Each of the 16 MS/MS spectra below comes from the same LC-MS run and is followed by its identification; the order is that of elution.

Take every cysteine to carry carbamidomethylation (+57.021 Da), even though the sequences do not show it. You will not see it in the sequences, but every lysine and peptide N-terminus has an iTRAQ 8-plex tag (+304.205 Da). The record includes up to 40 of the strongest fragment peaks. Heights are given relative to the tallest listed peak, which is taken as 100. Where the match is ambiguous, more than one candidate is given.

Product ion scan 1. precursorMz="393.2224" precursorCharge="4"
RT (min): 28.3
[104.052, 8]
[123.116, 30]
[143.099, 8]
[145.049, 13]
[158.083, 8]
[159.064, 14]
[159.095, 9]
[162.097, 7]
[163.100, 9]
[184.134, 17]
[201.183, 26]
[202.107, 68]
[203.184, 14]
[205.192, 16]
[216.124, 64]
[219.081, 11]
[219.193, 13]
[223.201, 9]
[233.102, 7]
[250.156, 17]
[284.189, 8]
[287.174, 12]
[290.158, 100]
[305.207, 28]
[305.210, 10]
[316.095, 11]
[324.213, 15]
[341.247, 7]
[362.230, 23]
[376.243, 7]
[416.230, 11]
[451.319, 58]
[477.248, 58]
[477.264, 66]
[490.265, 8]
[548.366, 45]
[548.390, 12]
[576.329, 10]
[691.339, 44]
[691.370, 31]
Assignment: GDVDMSLPK
Certainty: 0.99
PTMs: only the fixed ones | Cleavages seen: 6 of 8 | Organism: Felis catus
Peak identities: 104.052 -> immonium M, 305.210 -> intact tag, 362.230 -> b(1), 451.319 -> y(1), 477.264 -> b(2), 548.366 -> y(2), 576.329 -> b(3), 691.370 -> b(4)

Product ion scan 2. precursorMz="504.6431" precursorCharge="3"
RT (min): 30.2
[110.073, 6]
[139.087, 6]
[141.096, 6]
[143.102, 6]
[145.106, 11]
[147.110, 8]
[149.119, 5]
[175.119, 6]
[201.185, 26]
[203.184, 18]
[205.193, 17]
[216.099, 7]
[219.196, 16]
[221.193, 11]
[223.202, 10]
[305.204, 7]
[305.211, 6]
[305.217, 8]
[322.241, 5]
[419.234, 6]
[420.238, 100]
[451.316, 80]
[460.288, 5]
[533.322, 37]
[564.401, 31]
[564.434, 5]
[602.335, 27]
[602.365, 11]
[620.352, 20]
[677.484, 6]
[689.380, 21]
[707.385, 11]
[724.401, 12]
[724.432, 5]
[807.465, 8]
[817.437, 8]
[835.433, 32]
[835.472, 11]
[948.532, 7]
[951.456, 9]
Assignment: DLSSQLLK
Certainty: 0.99
PTMs: only the fixed ones | Cleavages seen: 7 of 7 | Organism: Felis catus
Peak identities: 216.099 -> int. SQ, 305.211 -> intact tag, 420.238 -> b(1), 451.316 -> y(1), 533.322 -> b(2), 564.401 -> y(2), 620.352 -> b(3), 677.484 -> y(3), 689.380 -> b(4)-H2O, 707.385 -> b(4), 817.437 -> b(5)-H2O, 948.532 -> b(6)

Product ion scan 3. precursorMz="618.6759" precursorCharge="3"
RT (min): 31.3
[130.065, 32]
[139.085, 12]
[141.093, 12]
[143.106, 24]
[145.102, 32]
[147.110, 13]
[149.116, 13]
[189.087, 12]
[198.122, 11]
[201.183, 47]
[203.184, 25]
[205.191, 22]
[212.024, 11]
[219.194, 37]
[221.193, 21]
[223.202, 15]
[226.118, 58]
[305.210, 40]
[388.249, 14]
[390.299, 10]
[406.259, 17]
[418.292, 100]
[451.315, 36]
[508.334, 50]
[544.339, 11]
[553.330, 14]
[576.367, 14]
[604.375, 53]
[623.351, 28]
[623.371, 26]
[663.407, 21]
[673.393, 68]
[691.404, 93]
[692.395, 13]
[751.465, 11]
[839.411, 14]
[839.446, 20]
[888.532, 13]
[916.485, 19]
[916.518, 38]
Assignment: LWSPQVSEDGK
Certainty: 0.99
PTMs: only the fixed ones | Cleavages seen: 8 of 10 | Organism: Felis catus
Peak identities: 198.122 -> int. PQ-CO, 226.118 -> int. PQ, 305.210 -> intact tag, 390.299 -> a(1), 418.292 -> b(1), 451.315 -> y(1), 508.334 -> y(2), 604.375 -> b(2), 623.371 -> y(3), 663.407 -> a(3), 673.393 -> b(3)-H2O, 691.404 -> b(3), 839.446 -> y(5), 916.518 -> b(5)

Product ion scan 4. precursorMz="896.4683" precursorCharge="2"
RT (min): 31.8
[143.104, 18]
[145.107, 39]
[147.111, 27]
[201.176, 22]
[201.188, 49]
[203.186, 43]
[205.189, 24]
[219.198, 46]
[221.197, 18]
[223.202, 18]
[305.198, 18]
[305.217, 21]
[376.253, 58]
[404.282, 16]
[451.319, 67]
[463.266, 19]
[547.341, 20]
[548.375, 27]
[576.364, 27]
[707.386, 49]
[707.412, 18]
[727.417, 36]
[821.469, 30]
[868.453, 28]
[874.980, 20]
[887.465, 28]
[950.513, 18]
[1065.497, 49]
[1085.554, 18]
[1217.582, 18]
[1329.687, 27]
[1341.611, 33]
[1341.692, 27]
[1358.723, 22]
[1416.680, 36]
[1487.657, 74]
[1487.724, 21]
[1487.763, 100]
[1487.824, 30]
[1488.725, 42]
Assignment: ASLMNEDFEK
Certainty: 0.99
PTMs: only the fixed ones | Cleavages seen: 6 of 9 | Organism: Felis catus
Peak identities: 376.253 -> b(1), 451.319 -> y(1), 548.375 -> a(3), 576.364 -> b(3), 707.412 -> b(4), 727.417 -> y(3), 887.465 -> p-H2O^2+, 1085.554 -> y(6), 1329.687 -> y(8), 1341.611 -> b(9), 1416.680 -> y(9)

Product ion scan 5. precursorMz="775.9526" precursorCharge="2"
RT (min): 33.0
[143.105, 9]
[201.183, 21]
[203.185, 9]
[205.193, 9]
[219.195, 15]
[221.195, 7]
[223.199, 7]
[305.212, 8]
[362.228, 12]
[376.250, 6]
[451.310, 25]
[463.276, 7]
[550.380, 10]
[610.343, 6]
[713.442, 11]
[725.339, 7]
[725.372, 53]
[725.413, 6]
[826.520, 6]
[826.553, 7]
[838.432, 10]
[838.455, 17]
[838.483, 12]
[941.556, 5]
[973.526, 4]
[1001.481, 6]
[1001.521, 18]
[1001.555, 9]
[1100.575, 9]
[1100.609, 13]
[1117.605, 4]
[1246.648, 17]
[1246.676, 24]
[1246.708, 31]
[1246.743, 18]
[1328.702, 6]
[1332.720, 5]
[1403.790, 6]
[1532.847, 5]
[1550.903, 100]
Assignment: GTFDIYVK
Certainty: 0.99
PTMs: only the fixed ones | Cleavages seen: 7 of 7 | Organism: Felis catus
Peak identities: 362.228 -> b(1), 451.310 -> y(1), 463.276 -> b(2), 550.380 -> y(2), 610.343 -> b(3), 713.442 -> y(3), 725.372 -> b(4), 826.520 -> y(4), 838.455 -> b(5), 941.556 -> y(5), 1001.521 -> b(6), 1100.609 -> b(7)

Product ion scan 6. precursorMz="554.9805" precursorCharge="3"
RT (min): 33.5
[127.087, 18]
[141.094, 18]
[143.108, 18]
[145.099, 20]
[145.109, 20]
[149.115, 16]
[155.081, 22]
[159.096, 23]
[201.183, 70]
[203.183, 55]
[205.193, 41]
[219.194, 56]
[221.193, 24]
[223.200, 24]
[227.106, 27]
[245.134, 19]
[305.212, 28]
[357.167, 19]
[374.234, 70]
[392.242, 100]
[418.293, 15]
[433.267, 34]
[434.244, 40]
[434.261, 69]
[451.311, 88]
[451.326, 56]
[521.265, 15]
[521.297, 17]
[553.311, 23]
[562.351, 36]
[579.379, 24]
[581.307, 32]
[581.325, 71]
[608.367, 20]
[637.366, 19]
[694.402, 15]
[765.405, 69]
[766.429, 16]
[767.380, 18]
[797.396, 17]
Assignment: EFIQDFQK
Certainty: 0.98
PTMs: only the fixed ones | Cleavages seen: 5 of 7 | Organism: Felis catus
Peak identities: 305.212 -> intact tag, 434.261 -> b(1), 451.311 -> y(1), 562.351 -> y(2)-NH3, 579.379 -> y(2), 581.325 -> b(2), 694.402 -> b(3)

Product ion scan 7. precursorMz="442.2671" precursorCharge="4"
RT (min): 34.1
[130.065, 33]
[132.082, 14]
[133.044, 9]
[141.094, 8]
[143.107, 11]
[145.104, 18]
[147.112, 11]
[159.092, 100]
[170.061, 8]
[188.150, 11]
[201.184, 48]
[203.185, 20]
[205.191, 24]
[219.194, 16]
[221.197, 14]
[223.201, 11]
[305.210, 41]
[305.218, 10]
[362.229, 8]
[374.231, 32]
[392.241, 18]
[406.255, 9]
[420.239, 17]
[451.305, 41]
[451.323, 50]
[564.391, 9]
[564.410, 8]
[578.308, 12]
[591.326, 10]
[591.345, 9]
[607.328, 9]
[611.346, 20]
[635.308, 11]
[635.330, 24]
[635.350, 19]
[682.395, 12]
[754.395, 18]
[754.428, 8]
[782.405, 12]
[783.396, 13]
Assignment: TGQAAELGGLLK
Certainty: 0.90
PTMs: only the fixed ones | Cleavages seen: 4 of 11 | Organism: Felis catus
Peak identities: 305.210 -> intact tag, 406.255 -> b(1), 451.323 -> y(1), 564.410 -> y(2), 591.345 -> b(3)

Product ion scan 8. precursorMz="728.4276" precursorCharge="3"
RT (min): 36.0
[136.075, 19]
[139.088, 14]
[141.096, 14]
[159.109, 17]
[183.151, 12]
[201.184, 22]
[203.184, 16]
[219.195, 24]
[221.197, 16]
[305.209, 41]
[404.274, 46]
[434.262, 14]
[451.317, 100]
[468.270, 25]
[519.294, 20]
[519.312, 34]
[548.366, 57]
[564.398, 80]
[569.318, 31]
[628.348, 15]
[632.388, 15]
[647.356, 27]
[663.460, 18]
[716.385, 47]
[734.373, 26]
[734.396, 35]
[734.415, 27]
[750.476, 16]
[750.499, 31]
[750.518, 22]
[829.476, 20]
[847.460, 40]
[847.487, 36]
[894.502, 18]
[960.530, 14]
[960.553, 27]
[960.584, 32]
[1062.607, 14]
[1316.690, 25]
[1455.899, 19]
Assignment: VDQSILTGESVSVIK
Certainty: 0.99
PTMs: only the fixed ones | Cleavages seen: 10 of 14
Peak identities: 305.209 -> intact tag, 404.274 -> b(1), 451.317 -> y(1), 519.312 -> b(2), 564.398 -> y(2), 647.356 -> b(3), 663.460 -> y(3), 716.385 -> b(4)-H2O, 734.396 -> b(4), 750.499 -> y(4), 829.476 -> b(5)-H2O, 847.487 -> b(5), 960.553 -> b(6), 1316.690 -> b(10)-H2O

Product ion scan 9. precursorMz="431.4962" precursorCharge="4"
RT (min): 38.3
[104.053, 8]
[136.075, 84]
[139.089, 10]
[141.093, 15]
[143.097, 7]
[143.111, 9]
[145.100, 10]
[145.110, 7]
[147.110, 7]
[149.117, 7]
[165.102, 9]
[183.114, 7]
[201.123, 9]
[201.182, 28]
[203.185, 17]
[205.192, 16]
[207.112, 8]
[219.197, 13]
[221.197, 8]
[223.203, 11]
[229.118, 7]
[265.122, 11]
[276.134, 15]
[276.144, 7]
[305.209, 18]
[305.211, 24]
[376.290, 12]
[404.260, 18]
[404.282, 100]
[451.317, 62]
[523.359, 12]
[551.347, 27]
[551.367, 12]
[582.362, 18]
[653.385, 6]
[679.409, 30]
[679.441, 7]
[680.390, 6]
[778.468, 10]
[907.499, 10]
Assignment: VFQVEYAMK
Certainty: 0.99
PTMs: only the fixed ones | Cleavages seen: 7 of 8 | Organism: Felis catus
Peak identities: 104.053 -> immonium M, 136.075 -> immonium Y, 201.123 -> int. VE-CO, 229.118 -> int. VE, 276.134 -> int. FQ, 305.211 -> intact tag, 376.290 -> a(1), 404.282 -> b(1), 451.317 -> y(1), 523.359 -> a(2), 551.347 -> b(2), 582.362 -> y(2), 653.385 -> y(3), 679.409 -> b(3), 778.468 -> b(4)

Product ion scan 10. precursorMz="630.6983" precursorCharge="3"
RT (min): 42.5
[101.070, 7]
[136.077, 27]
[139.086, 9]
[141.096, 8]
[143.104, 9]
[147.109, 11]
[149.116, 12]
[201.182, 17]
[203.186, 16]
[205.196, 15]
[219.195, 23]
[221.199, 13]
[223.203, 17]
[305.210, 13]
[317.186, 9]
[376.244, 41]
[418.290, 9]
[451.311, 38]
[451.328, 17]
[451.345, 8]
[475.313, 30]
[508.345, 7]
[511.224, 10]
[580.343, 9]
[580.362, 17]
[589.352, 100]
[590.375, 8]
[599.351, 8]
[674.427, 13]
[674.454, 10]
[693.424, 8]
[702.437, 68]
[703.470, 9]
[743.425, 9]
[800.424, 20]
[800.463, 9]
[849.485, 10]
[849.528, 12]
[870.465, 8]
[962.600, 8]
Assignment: AVNLFLQGYEK
Certainty: 0.99
PTMs: only the fixed ones | Cleavages seen: 10 of 10 | Organism: Felis catus
Peak identities: 101.070 -> immonium Q, 136.077 -> immonium Y, 305.210 -> intact tag, 376.244 -> b(1), 451.311 -> y(1), 475.313 -> b(2), 580.362 -> y(2), 589.352 -> b(3), 702.437 -> b(4), 743.425 -> y(3), 800.424 -> y(4), 849.528 -> b(5), 962.600 -> b(6)

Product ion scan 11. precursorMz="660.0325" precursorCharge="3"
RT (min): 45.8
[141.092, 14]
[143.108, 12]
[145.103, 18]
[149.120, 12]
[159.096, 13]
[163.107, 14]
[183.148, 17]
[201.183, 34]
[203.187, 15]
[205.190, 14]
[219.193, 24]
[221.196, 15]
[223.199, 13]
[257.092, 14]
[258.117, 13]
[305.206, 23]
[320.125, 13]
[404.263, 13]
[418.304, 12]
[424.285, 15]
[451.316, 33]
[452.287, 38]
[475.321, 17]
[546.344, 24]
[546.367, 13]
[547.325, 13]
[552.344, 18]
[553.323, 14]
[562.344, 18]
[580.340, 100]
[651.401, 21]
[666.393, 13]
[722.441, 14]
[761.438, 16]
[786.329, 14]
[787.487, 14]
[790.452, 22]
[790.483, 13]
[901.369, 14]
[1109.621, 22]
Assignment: FQPLFGDFAAEK
Certainty: 0.99
PTMs: only the fixed ones | Cleavages seen: 7 of 11 | Organism: Felis catus
Peak identities: 320.125 -> int. FGD, 424.285 -> a(1), 451.316 -> y(1), 452.287 -> b(1), 552.344 -> a(2), 562.344 -> y(2)-H2O, 580.340 -> b(2), 651.401 -> y(3), 722.441 -> y(4), 790.483 -> b(4), 1109.621 -> b(7)

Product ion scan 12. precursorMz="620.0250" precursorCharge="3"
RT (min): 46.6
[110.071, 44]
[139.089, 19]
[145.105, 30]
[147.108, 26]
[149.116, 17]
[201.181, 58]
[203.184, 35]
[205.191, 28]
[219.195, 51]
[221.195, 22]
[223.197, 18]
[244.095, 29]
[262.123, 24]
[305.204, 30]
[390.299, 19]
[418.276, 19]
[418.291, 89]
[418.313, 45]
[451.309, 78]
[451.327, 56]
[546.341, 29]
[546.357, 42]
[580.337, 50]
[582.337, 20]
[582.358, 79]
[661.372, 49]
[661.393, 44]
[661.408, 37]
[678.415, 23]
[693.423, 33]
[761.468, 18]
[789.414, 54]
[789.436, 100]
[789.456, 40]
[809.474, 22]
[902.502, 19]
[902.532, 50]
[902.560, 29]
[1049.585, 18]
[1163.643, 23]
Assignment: LQDQIFNLMK
Certainty: 0.99
PTMs: only the fixed ones | Cleavages seen: 9 of 9 | Organism: Felis catus
Peak identities: 390.299 -> a(1), 418.291 -> b(1), 451.309 -> y(1), 546.357 -> b(2), 582.358 -> y(2), 661.372 -> b(3), 678.415 -> y(3)-NH3, 789.436 -> b(4), 809.474 -> y(4), 902.532 -> b(5), 1049.585 -> b(6), 1163.643 -> b(7)

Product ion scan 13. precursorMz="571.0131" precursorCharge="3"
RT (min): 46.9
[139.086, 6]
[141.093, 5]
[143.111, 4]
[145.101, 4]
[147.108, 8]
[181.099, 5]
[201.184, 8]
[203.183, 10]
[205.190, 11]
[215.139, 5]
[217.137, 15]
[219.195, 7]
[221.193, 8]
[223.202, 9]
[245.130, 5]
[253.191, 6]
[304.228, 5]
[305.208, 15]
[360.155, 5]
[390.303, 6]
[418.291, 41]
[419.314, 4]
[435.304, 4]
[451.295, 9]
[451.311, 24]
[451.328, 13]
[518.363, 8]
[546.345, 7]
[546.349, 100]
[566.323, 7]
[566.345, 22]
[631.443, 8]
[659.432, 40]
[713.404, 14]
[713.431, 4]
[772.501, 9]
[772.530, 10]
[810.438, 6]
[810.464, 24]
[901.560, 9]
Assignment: LQLLEPFDK
Certainty: 0.99
PTMs: only the fixed ones | Cleavages seen: 8 of 8 | Organism: Felis catus
Peak identities: 305.208 -> intact tag, 390.303 -> a(1), 418.291 -> b(1), 451.311 -> y(1), 518.363 -> a(2), 546.349 -> b(2), 566.345 -> y(2), 631.443 -> a(3), 659.432 -> b(3), 713.404 -> y(3), 772.530 -> b(4), 810.464 -> y(4), 901.560 -> b(5)

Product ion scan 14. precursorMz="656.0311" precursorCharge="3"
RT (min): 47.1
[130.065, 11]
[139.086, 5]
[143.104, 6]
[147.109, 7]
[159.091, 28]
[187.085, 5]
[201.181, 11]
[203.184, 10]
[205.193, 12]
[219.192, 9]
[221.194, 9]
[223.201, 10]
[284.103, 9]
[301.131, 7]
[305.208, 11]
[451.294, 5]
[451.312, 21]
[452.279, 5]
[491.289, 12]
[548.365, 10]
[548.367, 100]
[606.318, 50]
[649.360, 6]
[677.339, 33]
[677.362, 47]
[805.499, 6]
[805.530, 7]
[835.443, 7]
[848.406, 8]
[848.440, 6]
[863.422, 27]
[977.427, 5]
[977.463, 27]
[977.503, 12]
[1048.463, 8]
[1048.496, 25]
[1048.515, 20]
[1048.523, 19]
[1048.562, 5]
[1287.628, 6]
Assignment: WDAWNALGSLPK
Certainty: 0.99
PTMs: only the fixed ones | Cleavages seen: 9 of 11 | Organism: Felis catus
Peak identities: 159.091 -> immonium W, 305.208 -> intact tag, 451.294 -> y(6)-NH3^2+, 451.312 -> y(1), 491.289 -> b(1), 548.367 -> y(2), 606.318 -> b(2), 649.360 -> a(3), 677.362 -> b(3), 805.499 -> y(5), 863.422 -> b(4), 977.463 -> b(5), 1048.515 -> b(6), 1287.628 -> b(9)-H2O

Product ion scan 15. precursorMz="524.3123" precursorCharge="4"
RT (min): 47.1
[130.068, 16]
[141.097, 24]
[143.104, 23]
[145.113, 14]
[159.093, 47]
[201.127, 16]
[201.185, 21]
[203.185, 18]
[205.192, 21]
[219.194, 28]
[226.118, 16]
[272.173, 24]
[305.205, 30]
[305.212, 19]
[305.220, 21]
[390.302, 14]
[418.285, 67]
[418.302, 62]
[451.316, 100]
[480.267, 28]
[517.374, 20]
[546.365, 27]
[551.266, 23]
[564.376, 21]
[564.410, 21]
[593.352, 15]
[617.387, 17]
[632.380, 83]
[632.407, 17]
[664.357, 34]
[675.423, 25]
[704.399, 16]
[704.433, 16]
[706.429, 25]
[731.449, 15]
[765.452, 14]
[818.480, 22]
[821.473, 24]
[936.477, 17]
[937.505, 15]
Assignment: IQSALADIAQSQLK
Certainty: 0.90
PTMs: only the fixed ones | Cleavages seen: 5 of 13 | Organism: Felis catus
Peak identities: 390.302 -> a(1), 418.302 -> b(1), 546.365 -> b(2), 564.410 -> y(2), 704.433 -> b(4), 731.449 -> y(11)^2+

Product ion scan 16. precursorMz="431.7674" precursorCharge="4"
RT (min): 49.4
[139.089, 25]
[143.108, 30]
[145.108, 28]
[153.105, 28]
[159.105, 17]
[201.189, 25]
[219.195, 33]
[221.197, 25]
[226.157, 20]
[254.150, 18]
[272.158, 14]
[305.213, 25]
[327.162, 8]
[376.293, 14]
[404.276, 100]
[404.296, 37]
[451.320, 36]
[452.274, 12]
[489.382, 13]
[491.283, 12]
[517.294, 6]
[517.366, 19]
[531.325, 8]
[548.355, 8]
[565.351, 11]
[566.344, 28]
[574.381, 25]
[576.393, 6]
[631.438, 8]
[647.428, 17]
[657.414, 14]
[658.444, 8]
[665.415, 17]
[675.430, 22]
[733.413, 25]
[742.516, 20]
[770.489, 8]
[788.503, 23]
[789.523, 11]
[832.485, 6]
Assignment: VIGTLLGTVDK
Certainty: 0.90
PTMs: only the fixed ones | Cleavages seen: 8 of 10 | Organism: Felis catus
Peak identities: 254.150 -> int. IGT-H2O, 272.158 -> int. IGT, 305.213 -> intact tag, 376.293 -> a(1), 404.276 -> b(1), 451.320 -> y(1), 517.366 -> b(2), 566.344 -> y(2), 574.381 -> b(3), 657.414 -> b(4)-H2O, 665.415 -> y(3), 675.430 -> b(4), 788.503 -> b(5)

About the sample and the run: Sampled organism(s): Felis catus. Experimental condition: time: 7 days post-infection. Digestion was done with trypsin. The instrument in this experiment was TripleTOF 5600.